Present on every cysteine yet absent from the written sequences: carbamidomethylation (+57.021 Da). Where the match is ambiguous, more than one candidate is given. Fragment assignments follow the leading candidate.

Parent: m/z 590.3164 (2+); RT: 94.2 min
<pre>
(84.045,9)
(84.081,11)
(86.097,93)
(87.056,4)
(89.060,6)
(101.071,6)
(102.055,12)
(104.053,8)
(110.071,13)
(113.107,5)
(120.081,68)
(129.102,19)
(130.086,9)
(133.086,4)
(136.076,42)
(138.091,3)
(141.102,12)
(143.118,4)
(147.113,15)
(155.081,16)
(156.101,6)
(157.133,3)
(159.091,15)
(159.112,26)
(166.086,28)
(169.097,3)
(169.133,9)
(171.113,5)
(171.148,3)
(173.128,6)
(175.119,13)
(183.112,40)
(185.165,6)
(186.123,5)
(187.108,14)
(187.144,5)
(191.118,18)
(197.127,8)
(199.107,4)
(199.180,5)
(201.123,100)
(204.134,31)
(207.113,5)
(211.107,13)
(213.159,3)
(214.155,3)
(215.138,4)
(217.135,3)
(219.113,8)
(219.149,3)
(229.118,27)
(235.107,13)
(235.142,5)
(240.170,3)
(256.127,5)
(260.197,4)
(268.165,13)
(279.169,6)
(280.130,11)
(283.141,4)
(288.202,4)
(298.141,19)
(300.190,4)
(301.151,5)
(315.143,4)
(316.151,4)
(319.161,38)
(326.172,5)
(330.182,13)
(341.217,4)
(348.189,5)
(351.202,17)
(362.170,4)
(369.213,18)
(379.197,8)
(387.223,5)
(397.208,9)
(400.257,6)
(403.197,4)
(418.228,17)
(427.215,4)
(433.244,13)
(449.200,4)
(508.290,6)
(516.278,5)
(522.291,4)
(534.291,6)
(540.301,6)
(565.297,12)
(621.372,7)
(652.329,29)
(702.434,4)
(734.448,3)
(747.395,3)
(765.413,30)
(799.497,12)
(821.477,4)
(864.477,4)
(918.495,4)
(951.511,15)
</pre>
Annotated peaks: a2 = 201.123; imm L/I = 86.097; imm F = 120.081; y3 = 319.161; y2 = 204.134; y7 = 765.413; y6 = 652.329; b2 = 229.118; y1-H2O = 129.102; b3-H2O = 298.141; y4 = 418.228; y9 = 951.511; y1 = 147.113; y2-NH3 = 187.108; SF internal = 235.107; LSF-H2O internal = 330.182; b2-H2O = 211.107; y5 = 565.297; a1 = 102.055; imm K-NH3 = 84.081; imm E-H2O = 84.045; y1-NH3 = 130.086; b4-H2O = 397.208; VL-CO internal = 185.165; LSF internal = 348.189; y3-H2O = 301.151; y2-H2O = 186.123; SF-CO internal = 207.113; SVLS internal = 387.223; SVL internal = 300.190; SFVD internal = 449.200; b3 = 316.151; y8 = 864.477; FVD internal = 362.170; VL internal = 213.159
Peptide: EVSVLSFVDGK (almost certain, 99%)
Modified residues: none | Bonds covered: 9 of 10 | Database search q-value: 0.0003 | Order not shown by the fragments: E1-V2

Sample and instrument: Digestion was done with trypsin. Measured on Q Exactive HF.